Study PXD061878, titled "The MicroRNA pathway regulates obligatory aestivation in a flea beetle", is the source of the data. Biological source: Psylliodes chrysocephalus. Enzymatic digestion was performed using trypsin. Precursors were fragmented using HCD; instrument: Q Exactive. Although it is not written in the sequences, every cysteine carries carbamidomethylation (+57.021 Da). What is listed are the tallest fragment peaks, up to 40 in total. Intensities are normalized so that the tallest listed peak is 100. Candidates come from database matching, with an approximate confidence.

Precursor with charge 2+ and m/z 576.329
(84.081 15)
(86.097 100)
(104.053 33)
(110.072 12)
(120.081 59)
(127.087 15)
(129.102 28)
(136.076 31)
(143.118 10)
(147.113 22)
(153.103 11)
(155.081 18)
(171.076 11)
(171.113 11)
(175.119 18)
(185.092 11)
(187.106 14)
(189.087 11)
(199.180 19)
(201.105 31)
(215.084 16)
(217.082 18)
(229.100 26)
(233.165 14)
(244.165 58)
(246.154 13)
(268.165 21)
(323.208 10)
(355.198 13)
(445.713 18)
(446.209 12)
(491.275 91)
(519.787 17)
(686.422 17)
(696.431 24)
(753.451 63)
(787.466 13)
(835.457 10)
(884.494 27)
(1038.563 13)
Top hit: LGPMGPLLEPK
P(correct): 99%
PTMs: none; Chemical formula: C53H90N12O14S; Intensity explained: 67%; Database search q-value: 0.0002; Protein match: Uncharacterized protein (PSYICH_LOCUS6869, A0A9P0CVV3); Position in protein: 69-79; Stretches of unproven order: P6-E9
Annotated peaks: 86.097 (immonium L/I); 491.275 (y9^2); 753.451 (y7); 244.165 (y2); 104.053 (immonium M); 201.105 (int(PM-CO)); 129.102 (y1-H2O); 884.494 (y8); 229.100 (int(PM)); 696.431 (y6); 147.113 (y1); 268.165 (b3); 155.081 (int(GP)); 519.787 (y10^2); 127.087 (int(GP-CO)); 84.081 (immonium K-NH3); 1038.563 (y10); 355.198 (y3-H2O); 171.113 (b2); 153.103 (b2-H2O); 143.118 (a2)